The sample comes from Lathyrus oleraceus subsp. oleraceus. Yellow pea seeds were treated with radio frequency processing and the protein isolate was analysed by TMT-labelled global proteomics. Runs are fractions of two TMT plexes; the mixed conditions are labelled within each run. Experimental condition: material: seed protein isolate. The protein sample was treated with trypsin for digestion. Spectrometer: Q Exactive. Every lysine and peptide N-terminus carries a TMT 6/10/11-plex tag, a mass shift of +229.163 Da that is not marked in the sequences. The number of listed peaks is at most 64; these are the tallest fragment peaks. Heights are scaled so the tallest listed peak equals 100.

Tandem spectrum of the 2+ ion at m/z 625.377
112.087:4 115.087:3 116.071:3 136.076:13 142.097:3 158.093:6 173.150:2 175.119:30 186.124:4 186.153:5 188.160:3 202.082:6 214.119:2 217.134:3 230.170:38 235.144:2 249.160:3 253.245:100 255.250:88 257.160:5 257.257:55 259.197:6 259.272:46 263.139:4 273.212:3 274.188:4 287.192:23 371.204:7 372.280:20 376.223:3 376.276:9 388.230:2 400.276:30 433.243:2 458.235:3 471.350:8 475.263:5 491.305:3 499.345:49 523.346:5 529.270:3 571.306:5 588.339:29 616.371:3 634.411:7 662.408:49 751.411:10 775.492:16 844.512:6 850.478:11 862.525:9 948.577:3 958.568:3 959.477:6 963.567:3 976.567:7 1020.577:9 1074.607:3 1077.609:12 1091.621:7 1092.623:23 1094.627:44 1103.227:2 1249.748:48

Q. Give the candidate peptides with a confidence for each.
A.
- GIVYLSNVR: confident

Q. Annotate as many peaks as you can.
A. imm(R-17) = 112.087; imm(Y) = 136.076; y1-17 = 158.093; y1 = 175.119; whole tag = 230.170; y2-17 = 257.160; a1 = 259.197; y2 = 274.188; b1 = 287.192; y3-17 = 371.204; a2 = 372.280; int. IVY = 376.223; y3 = 388.230; b2 = 400.276; y4-17 = 458.235; a3 = 471.350; y4 = 475.263; b3 = 499.345; precursor-18^2 = 616.371; a4 = 634.411; b4 = 662.408; y6 = 751.411; b5 = 775.492; b6-18 = 844.512; y7 = 850.478; b6 = 862.525; a7 = 948.577; y8 = 963.567; b7 = 976.567; precursor = 1249.748

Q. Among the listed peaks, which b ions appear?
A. b1, b2, b3, b4, b5, b6 and b7.

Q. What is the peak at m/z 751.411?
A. The ion observed at m/z 751.411 is y6. It represents the last 6 residues (YLSNVR), charge 1+.

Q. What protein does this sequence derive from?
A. Uncharacterized protein (KIW84_043309, A0A9D4XH58, Pisum sativum), residues 49 to 57.

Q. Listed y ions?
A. y1, y2, y3, y4, y6, y7 and y8.